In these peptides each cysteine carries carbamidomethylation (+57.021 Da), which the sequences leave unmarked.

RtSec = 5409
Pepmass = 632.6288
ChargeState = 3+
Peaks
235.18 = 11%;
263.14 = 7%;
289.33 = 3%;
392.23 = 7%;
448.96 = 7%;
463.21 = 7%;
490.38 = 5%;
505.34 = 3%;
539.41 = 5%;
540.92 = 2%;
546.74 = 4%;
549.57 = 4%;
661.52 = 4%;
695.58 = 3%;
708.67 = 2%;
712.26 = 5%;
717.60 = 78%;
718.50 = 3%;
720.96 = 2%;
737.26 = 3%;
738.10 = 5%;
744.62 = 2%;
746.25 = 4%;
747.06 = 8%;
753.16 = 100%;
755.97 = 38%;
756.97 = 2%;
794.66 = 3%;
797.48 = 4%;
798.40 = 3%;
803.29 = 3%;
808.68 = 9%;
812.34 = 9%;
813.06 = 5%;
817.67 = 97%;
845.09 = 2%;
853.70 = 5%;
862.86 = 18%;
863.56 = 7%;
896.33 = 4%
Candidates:
1) DFEAYNLM[Oxidation]GNAHTLQR (0.90)
Modified residues: oxidation on M8; Theoretical neutral mass: 1894.8632 Da; Precursor error: +0.7 ppm; Explained intensity: 66%; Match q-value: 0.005; Protein: Probable O-linked GlcNAc transferase (Bd3840, Q6MGT2); Protein's organism: Bdellovibrio bacteriovorus; Neutral mass: 1894.865 Da; Residues whose order the peaks leave open: D1-F2, Y5-M8, G9-L14, Q15-R16
Labelled peaks:
448.96: y8^2
717.60: y12^2
753.16: y13^2
817.67: y14^2
263.14: b2
392.23: b3
463.21: b4
797.48: b14^2
808.68: y14-H2O^2
235.18: a2

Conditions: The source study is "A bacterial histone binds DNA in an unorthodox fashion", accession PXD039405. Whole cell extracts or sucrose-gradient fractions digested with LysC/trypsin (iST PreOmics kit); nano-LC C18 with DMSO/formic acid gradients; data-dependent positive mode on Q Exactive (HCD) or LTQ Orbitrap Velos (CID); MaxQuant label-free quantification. Sample details: organism: Bdellovibrio bacteriovorus; material: cells; extract: sucrose gradient top fraction (soluble cytosolic proteins); method: LTQ Orbitrap Velos, CID, 120 min stepped gradient. Peptides were produced with trypsin as the protease. The data were collected using CID fragmentation. MS2 resolution: low (0.5 m/z tolerance).